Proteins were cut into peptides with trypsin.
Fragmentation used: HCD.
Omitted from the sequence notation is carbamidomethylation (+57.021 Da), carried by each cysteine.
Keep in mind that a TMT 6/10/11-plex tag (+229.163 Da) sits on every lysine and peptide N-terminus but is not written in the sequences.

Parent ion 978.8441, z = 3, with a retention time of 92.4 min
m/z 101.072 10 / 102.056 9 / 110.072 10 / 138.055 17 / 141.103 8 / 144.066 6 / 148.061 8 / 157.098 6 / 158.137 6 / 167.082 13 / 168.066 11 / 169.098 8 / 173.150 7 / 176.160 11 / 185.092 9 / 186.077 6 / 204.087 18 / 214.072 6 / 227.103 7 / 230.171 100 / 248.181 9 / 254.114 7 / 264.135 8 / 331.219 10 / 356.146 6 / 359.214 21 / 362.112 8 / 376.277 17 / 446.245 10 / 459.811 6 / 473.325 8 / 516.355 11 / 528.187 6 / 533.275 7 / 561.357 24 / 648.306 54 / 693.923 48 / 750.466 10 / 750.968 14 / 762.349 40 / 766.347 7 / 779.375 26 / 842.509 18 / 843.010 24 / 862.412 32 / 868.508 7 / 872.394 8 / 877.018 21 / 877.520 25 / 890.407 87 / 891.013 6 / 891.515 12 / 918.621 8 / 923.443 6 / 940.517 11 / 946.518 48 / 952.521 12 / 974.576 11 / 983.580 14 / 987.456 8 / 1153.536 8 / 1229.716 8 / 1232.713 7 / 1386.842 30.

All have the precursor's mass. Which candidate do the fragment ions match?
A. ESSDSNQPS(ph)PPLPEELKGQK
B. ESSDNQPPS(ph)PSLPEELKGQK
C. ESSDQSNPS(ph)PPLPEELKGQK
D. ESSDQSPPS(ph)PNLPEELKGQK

Answer: B
Matching the b and y ions to the spectrum gives 12 for A, 16 for B, 12 for C and 12 for D.

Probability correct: 98%
What each peak is: 230.17 cleaved tag | 890.41 b6 | 648.31 b4 | 693.92 y8++ | 762.35 b5 | 862.41 a6 | 1386.84 y8 | 877.52 y12-H3PO4++ isotope | 561.36 y3 | 843.01 y11++ isotope | 877.02 y12-H3PO4++ | 359.21 b1 | 842.51 y11++ | 376.28 y1 | 750.97 y9++ isotope | 167.08 internal PS-H2O | 516.36 y5++ | 331.22 a1 | 446.25 b2 | 750.47 y9++ | 101.07 immonium Q | 185.09 internal PS | 102.06 immonium E | 1153.54 b9-H3PO4 | 362.11 internal PPS(ph) | 987.46 b7 | 918.62 y4 | 872.39 b6-H2O | 227.10 internal PE | 533.28 b3 | 157.10 internal PS-CO | 459.81 y4++ | 356.15 internal PEE